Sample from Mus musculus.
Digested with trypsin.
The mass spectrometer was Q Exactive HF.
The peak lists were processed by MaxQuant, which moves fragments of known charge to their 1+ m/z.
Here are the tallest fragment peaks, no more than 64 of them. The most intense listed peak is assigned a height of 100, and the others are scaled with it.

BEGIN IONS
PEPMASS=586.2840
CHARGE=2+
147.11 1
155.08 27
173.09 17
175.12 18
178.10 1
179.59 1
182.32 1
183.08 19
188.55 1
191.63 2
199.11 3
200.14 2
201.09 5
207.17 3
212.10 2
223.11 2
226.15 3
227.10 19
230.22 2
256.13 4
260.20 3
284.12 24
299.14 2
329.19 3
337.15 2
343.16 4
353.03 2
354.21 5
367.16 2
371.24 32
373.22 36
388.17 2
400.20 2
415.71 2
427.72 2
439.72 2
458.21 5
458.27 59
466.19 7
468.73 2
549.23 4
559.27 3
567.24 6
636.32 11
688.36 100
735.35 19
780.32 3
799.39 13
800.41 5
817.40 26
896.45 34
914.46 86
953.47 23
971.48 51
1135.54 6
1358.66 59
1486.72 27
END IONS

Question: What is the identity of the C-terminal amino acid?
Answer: R, arginine.

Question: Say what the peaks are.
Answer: 155.08 = int. GP; 173.09 = a2; 175.12 = y1; 183.08 = b2-H2O; 199.11 = int. PE-CO; 201.09 = b2; 227.10 = int. PE; 284.12 = int. GPE; 337.15 = b4-H2O; 354.21 = y3-NH3; 371.24 = y3; 400.20 = y7-H2O++; 458.27 = y4; 466.19 = b5-H2O; 567.24 = b6-H2O; 688.36 = y6; 799.39 = y7-H2O; 817.40 = y7; 896.45 = y8-H2O; 914.46 = y8; 953.47 = y9-H2O; 971.48 = y9

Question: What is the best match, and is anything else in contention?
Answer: EAGPETESPVR (confidence 99%)

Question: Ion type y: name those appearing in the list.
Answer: y1, y3, y4, y6, y7, y8 and y9.

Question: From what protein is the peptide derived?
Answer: Peptidyl-prolyl cis-trans isomerase FKBP11 (Fkbp11, Q9D1M7), residues 26 to 36.

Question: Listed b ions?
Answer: b2.

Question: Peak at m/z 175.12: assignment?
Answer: Identity of m/z 175.12: y1 - the last residue (R), charge 1+.